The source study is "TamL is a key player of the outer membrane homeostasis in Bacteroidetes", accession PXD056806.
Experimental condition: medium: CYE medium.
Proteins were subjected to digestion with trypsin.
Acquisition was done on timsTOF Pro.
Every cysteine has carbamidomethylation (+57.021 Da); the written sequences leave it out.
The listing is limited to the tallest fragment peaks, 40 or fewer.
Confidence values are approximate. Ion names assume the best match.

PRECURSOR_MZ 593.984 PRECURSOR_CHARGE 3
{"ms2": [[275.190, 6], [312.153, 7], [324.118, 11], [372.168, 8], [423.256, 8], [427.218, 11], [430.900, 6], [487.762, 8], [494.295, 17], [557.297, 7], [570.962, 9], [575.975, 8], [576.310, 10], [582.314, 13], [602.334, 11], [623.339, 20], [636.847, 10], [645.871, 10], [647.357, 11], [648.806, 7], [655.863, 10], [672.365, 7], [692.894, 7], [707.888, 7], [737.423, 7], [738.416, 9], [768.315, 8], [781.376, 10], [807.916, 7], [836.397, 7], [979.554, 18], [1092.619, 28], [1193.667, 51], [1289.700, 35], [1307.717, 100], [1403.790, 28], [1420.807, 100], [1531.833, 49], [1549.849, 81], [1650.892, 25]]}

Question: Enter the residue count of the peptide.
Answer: Residues: 15.

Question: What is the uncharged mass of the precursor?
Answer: The value is 1778.930 Da, the product of (m/z − 1.00728) and 3.

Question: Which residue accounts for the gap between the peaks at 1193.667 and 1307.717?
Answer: That is a gap of 114.050, so it matches asparagine (N) (residue mass 114.043).

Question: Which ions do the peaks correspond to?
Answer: 423.26 -> y(3) +YIK, 494.30 -> y(4) +A, 623.34 -> y(5) +E, 979.55 -> y(8) +DKL, 1092.62 -> y(9) +L, 1193.67 -> y(10) +T, 1307.72 -> y(11) +N, 1420.81 -> y(12) +L, 1549.85 -> y(13) +E, 1650.89 -> y(14) +T, 1289.70 -> y(11)-H2O, 1403.79 -> y(12)-NH3, 1531.83 -> y(13)-H2O

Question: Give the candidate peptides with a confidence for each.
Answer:
1) ETELNTLDKLEAYIK (0.99)

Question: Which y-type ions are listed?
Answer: y3, y4, y5, y8, y9, y10, y11, y12, y13 and y14.

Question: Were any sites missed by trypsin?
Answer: 1, namely after K9.

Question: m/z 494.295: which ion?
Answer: For m/z 494.295, the assignment is y(4): the last 4 residues (AYIK), charge 1+.